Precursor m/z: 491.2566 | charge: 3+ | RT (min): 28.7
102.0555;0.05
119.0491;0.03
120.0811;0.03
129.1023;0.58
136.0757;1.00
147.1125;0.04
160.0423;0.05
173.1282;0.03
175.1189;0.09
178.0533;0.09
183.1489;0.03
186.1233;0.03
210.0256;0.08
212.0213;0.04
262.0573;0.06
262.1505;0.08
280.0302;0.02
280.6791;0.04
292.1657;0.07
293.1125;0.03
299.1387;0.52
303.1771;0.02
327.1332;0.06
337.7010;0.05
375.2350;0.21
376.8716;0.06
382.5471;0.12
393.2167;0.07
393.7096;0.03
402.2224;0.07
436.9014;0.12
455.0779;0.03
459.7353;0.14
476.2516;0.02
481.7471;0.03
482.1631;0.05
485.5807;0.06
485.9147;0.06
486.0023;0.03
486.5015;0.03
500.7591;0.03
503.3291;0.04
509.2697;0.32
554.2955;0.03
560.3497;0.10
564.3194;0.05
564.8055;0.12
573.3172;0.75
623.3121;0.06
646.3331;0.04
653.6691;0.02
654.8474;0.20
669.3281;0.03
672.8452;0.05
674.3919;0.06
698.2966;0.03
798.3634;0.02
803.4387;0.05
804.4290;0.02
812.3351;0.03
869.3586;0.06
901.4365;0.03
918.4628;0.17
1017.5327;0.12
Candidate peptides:
1. YYKVDENGKISR (very strong)
Modified residues: none
Chemical formula: C65H102N18O21
Calculated monoisotopic mass: 1470.7467 Da
Share of listed intensity explained: 75%
Bonds covered: 11 of 11
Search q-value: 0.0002
From protein: Ubiquitin-ribosomal protein eS31 fusion protein (RPS27A, P62979)
Residues: 105-116
Species: Homo sapiens
Order not fixed by the main ion series: none
Fragment ions:
| m/z | ion |
|---|---|
| 175.12 | y1 |
| 262.15 | y2 |
| 375.24 | y3 |
| 503.33 | y4 |
| 560.35 | y5 |
| 280.68 | y5 2+ |
| 674.39 | y6 |
| 337.70 | y6 2+ |
| 803.44 | y7 |
| 402.22 | y7 2+ |
| 918.46 | y8 |
| 459.74 | y8 2+ |
| 1017.53 | y9 |
| 509.27 | y9 2+ |
| 573.32 | y10 2+ |
| 382.55 | y10 3+ |
| 654.85 | y11 2+ |
| 436.90 | y11 3+ |
| 327.13 | b2 |
| 554.30 | b4 |
| 669.33 | b5 |
| 798.36 | b6 |
| 393.22 | y7-H2O 2+ |
| 393.71 | y7-NH3 2+ |
| 901.44 | y8-NH3 |
| 500.76 | y9-NH3 2+ |
| 564.81 | y10-NH3 2+ |
| 646.33 | y11-NH3 2+ |
| 299.14 | a2 |
| 485.58 | prec-NH3 3+ |
| 186.12 | int(GK) |
| 292.17 | int(YK) |
| 102.06 | imm. E |
| 136.08 | imm. Y |
| 485.91 | prec-NH3 3+ iso1 |

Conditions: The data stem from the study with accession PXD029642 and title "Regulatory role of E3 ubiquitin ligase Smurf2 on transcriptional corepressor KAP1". organism=Homo sapiens. Experimental condition: strain: HEK293T; material: cells; genotype: FLAG-KAP1 overexpression. The proteins were cleaved with trypsin. MS2 spectra: HCD, acquired on Q Exactive.